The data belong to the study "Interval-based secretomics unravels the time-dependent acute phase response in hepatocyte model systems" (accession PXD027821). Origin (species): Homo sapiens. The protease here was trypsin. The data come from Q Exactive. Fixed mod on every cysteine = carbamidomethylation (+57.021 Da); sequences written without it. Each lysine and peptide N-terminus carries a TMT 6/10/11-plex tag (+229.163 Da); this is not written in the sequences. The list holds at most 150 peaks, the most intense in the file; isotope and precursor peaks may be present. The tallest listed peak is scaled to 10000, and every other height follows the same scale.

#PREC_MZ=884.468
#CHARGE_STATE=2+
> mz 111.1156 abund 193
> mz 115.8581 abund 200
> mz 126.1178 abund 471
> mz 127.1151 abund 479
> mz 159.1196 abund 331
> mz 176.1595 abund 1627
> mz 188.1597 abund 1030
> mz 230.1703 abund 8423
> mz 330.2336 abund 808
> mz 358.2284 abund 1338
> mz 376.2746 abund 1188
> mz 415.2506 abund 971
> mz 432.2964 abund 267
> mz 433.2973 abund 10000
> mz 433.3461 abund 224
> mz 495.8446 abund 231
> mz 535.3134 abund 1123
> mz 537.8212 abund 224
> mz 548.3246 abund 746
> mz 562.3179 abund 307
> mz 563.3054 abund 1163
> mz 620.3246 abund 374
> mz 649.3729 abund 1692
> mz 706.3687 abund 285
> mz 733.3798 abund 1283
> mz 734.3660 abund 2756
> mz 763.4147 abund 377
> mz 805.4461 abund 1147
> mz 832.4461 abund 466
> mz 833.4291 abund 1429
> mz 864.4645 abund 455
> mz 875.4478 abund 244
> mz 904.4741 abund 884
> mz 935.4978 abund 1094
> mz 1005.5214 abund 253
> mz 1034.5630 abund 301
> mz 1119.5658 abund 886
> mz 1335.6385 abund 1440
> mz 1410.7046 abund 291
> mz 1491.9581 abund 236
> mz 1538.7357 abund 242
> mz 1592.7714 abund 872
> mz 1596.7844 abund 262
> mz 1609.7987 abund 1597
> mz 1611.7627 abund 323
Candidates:
- QGFGN[Deamidated]VATNTDGK: 45%
Observed mass: 1766.921 Da
Explained peaks:
126.1178	reporter
230.1703	tag ion
330.2336	a1
358.2284	b1
376.2746	y1
415.2506	b2
433.2973	y2
548.3246	y3
562.3179	b3
649.3729	y4
706.3687	a5
734.3660	b5
763.4147	y5
805.4461	a6
833.4291	b6
864.4645	y6
904.4741	b7
935.4978	y7
1005.5214	b8
1034.5630	y8
1119.5658	b9
1335.6385	b11
1410.7046	y12